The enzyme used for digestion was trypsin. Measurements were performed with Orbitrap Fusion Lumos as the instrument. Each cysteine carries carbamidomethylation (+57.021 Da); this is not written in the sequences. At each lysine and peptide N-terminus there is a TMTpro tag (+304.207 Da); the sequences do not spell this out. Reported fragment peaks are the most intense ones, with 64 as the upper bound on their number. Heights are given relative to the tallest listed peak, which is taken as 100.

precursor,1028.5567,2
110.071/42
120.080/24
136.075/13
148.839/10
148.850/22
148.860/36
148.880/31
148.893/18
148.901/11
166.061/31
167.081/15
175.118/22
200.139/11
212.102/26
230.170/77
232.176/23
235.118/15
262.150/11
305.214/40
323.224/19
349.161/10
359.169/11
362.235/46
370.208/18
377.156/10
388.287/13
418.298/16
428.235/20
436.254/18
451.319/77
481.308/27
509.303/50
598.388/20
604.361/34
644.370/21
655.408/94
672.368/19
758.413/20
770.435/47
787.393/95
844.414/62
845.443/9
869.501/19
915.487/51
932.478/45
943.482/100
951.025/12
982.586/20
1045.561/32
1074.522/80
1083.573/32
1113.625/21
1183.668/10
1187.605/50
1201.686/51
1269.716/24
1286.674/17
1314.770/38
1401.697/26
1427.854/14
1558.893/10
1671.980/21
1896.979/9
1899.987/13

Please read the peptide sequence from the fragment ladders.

The precursor at m/z 1028.5567 with charge 2+ has a neutral mass of 2055.099 Da.

The y-ion series, read from the C-terminus, with a start of 19.018 (water plus a proton):
y1 451.319: +432.301 = K(+304.21)
y2 598.388: +147.069 = F
y3 655.408: +57.020 = G
y4 770.435: +115.027 = D
y5 869.501: +99.066 = V
y6 982.586: +113.085 = L/I
y7 1113.625: +131.039 = M
y ion 1269.716: +156.091 = a gap (could be R, or G + V, in either order)
Remaining mass between the last y ion and MH+: 786.39 = an unassigned stretch

For the b series, read from the N-terminus and start from a proton (1.007):
b1 362.235: +361.228 = G with the terminal +304.21
b2 509.303: +147.068 = F
b3 672.368: +163.065 = Y
b4 787.393: +115.025 = D
b5 844.414: +57.021 = G
b6 943.482: +99.068 = V
b7 1074.522: +131.040 = M
b8 1187.605: +113.083 = L/I
b9 1286.674: +99.069 = V
b10 1401.697: +115.023 = D
Between the last b ion and the whole peptide (MH+ - H2O): 636.40 = an unassigned stretch

Matched to GFYDGVMLVDGFK, 2055.100 Da calc. These steps cannot tell L from I.

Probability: 0.99
Peak assignments: 451.319 = y1+; 598.388 = y2+; 655.408 = y3+; 770.435 = y4+; 869.501 = y5+; 982.586 = y6+; 1113.625 = y7+; 1269.716 = y9+; 362.235 = b1+; 509.303 = b2+; 672.368 = b3+; 787.393 = b4+; 844.414 = b5+; 943.482 = b6+; 1074.522 = b7+; 1187.605 = b8+; 1286.674 = b9+; 1401.697 = b10+; 481.308 = a2+; 644.370 = a3+; 915.487 = a6+; 120.080 = Imm-F; 136.075 = Imm-Y; 305.214 = whole tag